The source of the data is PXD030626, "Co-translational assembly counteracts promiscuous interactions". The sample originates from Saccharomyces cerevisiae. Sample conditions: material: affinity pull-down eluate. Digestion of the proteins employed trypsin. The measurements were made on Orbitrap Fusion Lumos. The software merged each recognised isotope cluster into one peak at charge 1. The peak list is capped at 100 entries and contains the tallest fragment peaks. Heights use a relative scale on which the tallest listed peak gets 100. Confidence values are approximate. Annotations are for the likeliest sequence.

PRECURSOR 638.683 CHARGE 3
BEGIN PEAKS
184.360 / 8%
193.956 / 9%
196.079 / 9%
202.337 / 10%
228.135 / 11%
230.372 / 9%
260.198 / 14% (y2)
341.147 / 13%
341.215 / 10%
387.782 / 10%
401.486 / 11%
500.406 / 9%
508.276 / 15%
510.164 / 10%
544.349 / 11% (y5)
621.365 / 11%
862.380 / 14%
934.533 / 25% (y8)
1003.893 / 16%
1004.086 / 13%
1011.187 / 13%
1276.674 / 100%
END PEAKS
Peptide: GEAGVPNEILNYLANVIK, probability 60%